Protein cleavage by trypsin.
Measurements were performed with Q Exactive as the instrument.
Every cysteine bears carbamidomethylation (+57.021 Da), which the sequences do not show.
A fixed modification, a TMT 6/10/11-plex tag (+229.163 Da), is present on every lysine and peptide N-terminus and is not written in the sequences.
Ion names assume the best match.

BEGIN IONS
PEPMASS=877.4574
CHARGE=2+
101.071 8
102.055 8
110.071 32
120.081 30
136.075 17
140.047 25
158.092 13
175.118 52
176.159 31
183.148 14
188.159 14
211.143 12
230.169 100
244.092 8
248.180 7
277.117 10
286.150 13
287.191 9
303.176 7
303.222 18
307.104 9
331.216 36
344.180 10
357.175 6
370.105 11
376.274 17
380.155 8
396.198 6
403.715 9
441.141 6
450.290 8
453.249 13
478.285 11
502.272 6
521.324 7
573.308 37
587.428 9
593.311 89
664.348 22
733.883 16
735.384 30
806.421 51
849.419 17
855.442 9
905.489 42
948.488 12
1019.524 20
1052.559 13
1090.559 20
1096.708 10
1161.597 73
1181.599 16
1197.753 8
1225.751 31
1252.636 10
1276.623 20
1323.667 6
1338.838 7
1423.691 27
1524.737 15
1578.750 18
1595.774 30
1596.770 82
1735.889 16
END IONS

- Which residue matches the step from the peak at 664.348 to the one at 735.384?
  The distance between the peaks is 71.036, which fits the residue mass of alanine (A), 71.037.

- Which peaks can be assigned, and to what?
  175.118: y(1) | 303.176: y(2) | 502.272: y(4) | 573.308: y(5) | 849.419: y(7) | 948.488: y(8) | 1019.524: y(9) | 1090.559: y(10) | 1161.597: y(11) | 1276.623: y(12) | 1423.691: y(13) | 331.216: b(1) | 478.285: b(2) | 593.311: b(3) | 664.348: b(4) | 735.384: b(5) | 806.421: b(6) | 905.489: b(7) | 1052.559: b(8) | 1181.599: b(9) | 1252.636: b(10) | 1323.667: b(11) | 158.092: y(1)-17 | 286.150: y(2)-17 | 303.222: a(1) | 450.290: a(2) | 277.117: internal-FE | 101.071: imm(Q) | 102.055: imm(E) | 120.081: imm(F) | 230.169: whole tag

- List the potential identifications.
  TFDAAAVFEAAQQR
How sure: high, 99%

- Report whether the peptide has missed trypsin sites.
  None present.

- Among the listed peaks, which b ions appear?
  b1, b2, b3, b4, b5, b6, b7, b8, b9, b10 and b11.

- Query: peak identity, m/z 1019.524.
  m/z 1019.524 = y(9); the last 9 residues (AVFEAAQQR), charge 1+.

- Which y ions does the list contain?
  y1, y2, y4, y5, y7, y8, y9, y10, y11, y12 and y13.